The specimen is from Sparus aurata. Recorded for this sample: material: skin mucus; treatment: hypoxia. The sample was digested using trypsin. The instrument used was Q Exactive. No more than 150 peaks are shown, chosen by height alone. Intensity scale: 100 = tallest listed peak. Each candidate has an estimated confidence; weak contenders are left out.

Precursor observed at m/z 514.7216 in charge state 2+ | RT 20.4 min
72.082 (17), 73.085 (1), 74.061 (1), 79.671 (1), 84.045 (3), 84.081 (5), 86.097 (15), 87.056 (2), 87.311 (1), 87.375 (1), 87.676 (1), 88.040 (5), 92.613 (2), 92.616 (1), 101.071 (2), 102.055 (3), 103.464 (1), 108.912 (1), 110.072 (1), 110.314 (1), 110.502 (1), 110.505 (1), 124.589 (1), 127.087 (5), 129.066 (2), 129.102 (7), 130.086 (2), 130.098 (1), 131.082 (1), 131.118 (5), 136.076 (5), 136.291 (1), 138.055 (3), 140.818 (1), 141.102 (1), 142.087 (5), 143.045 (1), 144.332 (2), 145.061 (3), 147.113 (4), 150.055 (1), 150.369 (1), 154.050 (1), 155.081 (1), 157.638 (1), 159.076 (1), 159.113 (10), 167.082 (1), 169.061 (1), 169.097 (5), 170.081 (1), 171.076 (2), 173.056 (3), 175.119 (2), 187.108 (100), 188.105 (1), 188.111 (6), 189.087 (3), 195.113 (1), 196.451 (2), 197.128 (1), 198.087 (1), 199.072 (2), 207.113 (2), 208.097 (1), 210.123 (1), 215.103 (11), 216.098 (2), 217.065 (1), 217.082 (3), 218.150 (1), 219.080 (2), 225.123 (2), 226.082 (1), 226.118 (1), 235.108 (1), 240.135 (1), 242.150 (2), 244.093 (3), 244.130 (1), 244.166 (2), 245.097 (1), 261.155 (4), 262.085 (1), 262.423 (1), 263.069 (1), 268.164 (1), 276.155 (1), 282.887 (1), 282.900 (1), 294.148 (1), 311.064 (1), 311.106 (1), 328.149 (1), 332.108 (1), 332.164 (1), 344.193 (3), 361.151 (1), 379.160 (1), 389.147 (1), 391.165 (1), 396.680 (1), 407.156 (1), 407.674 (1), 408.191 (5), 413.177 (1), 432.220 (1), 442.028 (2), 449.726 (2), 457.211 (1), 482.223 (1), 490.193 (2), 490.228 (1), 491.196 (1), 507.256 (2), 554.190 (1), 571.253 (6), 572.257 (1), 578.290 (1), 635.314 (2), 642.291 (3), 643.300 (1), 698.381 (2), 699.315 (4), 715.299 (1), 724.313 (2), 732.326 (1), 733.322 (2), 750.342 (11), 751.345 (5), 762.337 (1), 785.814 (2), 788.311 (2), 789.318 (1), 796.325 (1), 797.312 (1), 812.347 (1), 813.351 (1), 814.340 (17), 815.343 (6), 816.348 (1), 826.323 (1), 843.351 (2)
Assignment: DVDGAYM[+15.9949]NK (confidence 0.99)
Modified residues: oxidation on M7; Calculated mass: 1027.4281 Da; Error: +0.6 ppm; Explained intensity: 62%; Bond coverage: 8 of 8; Protein match: Keratin 5 (LOC115584555, A0A671UA90); Taxon: Sparus aurata; Order not shown by the fragments: none
Interpreted peaks: 187.108 = a2, 72.082 = imm. V, 814.340 = y7, 215.103 = b2, 750.342 = y7-CH4SO, 129.102 = y1-H2O, 188.111 = a2 isotope, 571.253 = y4, 815.343 = y7 isotope, 751.345 = y7-CH4SO isotope, 88.040 = a1, 408.191 = y3, 136.076 = imm. Y, 84.081 = imm. K-NH3, 261.155 = y2, 699.315 = y6, 147.113 = y1, 173.056 = DG internal, 244.093 = DGA internal, 145.061 = DG-CO internal, 642.291 = y5, 344.193 = y3-CH4SO, 507.256 = y4-CH4SO, 130.086 = y1-NH3, 101.071 = GA-CO internal, 87.056 = imm. N, 207.113 = AY-CO internal, 635.314 = y6-CH4SO, 129.066 = GA internal, 244.130 = y2-NH3, 407.156 = DGAY internal, 578.290 = y5-CH4SO, 796.325 = y7-H2O, 391.165 = y3-NH3, 407.674 = y7 2+, 457.211 = y8 2+, 235.108 = AY internal, 816.348 = y7 2nd isotope, 311.106 = YM[+15.9949] internal, 797.312 = y7-NH3, 572.257 = y4 isotope, 643.300 = y5 isotope, 245.097 = DGA internal isotope, 73.085 = imm. V isotope, 262.085 = M[+15.9949]N internal